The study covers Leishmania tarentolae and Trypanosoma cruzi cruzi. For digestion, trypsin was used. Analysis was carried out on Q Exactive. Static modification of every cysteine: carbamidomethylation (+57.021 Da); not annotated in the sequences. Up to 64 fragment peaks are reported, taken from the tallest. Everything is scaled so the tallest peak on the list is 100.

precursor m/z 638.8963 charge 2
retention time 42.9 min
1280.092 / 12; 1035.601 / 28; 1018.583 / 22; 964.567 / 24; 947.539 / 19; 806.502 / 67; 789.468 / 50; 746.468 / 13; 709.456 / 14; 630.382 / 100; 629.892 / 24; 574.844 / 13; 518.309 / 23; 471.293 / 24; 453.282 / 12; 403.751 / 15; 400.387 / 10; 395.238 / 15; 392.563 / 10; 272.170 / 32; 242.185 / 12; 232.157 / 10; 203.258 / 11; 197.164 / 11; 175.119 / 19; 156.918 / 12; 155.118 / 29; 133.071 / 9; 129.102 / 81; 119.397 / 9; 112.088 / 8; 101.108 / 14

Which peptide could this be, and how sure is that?
KIASAPPARIPR
Certainty: secure

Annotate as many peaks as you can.
630.382 -> precursor-17(2+), 806.502 -> y7, 789.468 -> y7-17, 272.170 -> y2, 1035.601 -> y10, 629.892 -> precursor-18(2+), 471.293 -> b5, 964.567 -> y9, 518.309 -> y10(2+), 1018.583 -> y10-17, 175.119 -> y1, 947.539 -> y9-17, 395.238 -> y7-17(2+), 403.751 -> y7(2+), 101.108 -> a1, 709.456 -> y6, 574.844 -> y11(2+), 453.282 -> b5-18, 242.185 -> b2, 112.088 -> Imm-R-17

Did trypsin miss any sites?
Count: 2. Location: after K1 and R9.

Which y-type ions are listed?
y1, y2, y6, y7, y9, y10 and y11.

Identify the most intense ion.
The m/z 630.382 peak is precursor-17(2+), meaning the whole peptide after loss of ammonia.